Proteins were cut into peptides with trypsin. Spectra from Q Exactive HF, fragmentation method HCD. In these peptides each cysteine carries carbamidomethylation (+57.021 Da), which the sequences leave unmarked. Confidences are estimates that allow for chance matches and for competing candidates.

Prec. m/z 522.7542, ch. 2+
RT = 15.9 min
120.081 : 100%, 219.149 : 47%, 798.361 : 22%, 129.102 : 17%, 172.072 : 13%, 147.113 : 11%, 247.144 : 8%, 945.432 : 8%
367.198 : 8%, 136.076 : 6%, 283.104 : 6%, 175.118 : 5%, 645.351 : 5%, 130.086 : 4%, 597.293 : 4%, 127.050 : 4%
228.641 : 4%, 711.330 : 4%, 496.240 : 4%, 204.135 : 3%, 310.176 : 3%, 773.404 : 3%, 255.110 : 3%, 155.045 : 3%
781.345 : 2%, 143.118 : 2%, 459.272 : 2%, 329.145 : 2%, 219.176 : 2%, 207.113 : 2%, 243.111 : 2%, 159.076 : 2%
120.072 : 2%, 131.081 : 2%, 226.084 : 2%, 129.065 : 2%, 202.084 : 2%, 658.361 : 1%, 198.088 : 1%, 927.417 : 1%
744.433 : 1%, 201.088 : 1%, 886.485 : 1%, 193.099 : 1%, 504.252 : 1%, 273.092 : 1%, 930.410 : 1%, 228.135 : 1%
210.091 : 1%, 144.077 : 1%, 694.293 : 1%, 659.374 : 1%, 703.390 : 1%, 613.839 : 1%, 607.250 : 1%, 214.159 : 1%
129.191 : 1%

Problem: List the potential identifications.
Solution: VFSNTEGYK (0.99)

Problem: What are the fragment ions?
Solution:
- 120.08: F immonium
- 129.10: y1-H2O
- 130.09: y1-NH3
- 136.08: Y immonium
- 147.11: y1
- 202.08: internal SN
- 219.15: a2
- 247.14: b2
- 310.18: y2
- 367.20: y3
- 496.24: y4
- 597.29: y5
- 711.33: y6
- 798.36: y7
- 927.42: y8-H2O
- 945.43: y8

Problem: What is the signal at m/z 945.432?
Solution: The signal at m/z 945.432 is annotated y8: the last 8 residues (FSNTEGYK), charge 1+.

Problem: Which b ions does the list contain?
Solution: b2.